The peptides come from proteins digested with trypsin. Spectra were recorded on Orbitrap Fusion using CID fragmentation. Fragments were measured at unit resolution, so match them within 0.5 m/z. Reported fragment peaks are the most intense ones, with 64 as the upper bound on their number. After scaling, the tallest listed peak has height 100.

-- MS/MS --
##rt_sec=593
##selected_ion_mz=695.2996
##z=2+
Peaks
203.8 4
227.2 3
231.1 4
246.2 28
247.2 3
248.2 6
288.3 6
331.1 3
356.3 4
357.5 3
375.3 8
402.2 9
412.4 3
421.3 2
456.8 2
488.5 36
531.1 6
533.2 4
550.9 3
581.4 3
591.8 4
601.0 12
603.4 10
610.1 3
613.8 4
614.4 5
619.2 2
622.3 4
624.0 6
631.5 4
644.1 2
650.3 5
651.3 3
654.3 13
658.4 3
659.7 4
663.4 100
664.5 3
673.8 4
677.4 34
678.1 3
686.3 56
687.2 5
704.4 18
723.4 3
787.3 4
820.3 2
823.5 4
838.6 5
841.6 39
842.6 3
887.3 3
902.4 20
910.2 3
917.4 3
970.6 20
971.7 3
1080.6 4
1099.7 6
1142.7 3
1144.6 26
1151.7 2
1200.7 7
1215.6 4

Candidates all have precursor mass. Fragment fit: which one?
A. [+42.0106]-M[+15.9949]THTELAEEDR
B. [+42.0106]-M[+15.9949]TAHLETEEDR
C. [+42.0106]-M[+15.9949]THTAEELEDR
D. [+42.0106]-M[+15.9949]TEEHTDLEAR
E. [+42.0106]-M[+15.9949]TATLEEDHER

(D)
Count the b and y ions that match: 10 for A, 8 for B, 7 for C, 16 for D and 4 for E.

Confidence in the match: high, 99%
Fragment assignments: 246.2 y2 +AR, 375.3 y3 +E, 488.5 y4 +L, 603.4 y5 +D, 704.4 y6 +T, 841.6 y7 +H, 970.6 y8 +E, 1099.7 y9 +E, 1200.7 y10 +T, 601.0 y10++, 902.4 b7, 1144.6 b9 +LE, 1215.6 b10 +A, 823.5 y7-H2O, 402.2 b3-H2O, 658.4 a5, 842.6 y7 isotope, 971.7 y8 isotope